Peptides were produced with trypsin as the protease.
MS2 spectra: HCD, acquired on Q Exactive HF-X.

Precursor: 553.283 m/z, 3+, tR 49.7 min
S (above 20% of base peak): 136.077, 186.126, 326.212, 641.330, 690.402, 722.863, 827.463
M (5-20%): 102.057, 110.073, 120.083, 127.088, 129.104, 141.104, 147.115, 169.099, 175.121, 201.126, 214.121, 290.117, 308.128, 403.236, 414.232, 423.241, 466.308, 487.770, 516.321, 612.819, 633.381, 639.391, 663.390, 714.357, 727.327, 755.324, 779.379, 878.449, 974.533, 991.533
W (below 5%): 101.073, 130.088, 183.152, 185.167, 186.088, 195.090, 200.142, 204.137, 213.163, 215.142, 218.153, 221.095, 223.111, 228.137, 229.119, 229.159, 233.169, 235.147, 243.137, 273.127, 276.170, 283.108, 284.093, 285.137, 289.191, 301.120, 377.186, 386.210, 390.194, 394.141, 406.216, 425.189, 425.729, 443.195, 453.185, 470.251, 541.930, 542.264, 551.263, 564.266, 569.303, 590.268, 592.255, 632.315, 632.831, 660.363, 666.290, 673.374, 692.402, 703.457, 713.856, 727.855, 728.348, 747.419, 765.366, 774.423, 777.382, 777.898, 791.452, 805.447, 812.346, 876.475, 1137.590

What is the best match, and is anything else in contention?
NVYGSYFHGPIFTR
Posterior probability: 0.99
Could also be: none

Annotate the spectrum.
175.121 = y1, 276.170 = y2, 423.241 = y3, 633.381 = y5, 690.402 = y6, 827.463 = y7, 414.232 = y7^2, 974.533 = y8, 487.770 = y8^2, 1137.590 = y9, 569.303 = y9^2, 612.819 = y10^2, 641.330 = y11^2, 722.863 = y12^2, 214.121 = b2, 377.186 = b3, 406.216 = y3-NH3, 673.374 = y6-NH3, 713.856 = y12-H2O^2, 666.290 = b6-H2O, 186.126 = a2, 195.090 = int HG, 221.095 = int YG, 285.137 = int FH, 290.117 = int YGS-H2O, 308.128 = int YGS, 110.073 = imm. H, 120.083 = imm. F, 136.077 = imm. Y, 714.357 = y12-H2O^2 iso1
Looks chimeric with: LGEHNIDVLEGNEQFINAAK (4+, m/z 553.54): 147.115 = y1, 218.153 = y2, 289.191 = y3, 403.236 = y4, 516.321 = y5, 551.263 = b5, 663.390 = y6, 779.379 = b7, 791.452 = y7, 878.449 = b8, 991.533 = b9